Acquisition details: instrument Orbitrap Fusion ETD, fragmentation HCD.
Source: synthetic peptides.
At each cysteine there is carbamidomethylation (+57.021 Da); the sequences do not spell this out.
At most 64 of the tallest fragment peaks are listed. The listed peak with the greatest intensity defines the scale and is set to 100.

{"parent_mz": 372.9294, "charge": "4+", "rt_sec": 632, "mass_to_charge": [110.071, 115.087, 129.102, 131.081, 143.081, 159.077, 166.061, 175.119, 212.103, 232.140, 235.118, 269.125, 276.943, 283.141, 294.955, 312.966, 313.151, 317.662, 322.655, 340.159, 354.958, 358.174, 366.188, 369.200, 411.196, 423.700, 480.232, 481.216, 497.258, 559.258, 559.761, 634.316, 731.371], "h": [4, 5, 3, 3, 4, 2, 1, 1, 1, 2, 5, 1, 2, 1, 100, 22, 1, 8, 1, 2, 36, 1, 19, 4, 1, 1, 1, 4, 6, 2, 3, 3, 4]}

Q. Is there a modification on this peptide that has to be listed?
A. None to report.

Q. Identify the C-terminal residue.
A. Residue: arginine (R).

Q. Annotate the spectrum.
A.
- y6 2+, 366.188
- y5 2+, 317.662
- y4, 497.258
- a2, 115.087
- y8 2+, 481.216
- y6, 731.371
- Imm-H, 110.071
- y3, 369.200
- b2, 143.081
- y5, 634.316
- y10 2+ isotope, 559.761
- y10 2+, 559.258
- y2, 232.140
- b6-H2O, 411.196
- y1, 175.119
- b4-H2O, 283.141
- y7 2+, 423.700
- y4-NH3, 480.232

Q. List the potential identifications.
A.
* AAASAGVDDPHQHGR (confident)

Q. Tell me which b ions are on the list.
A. b2.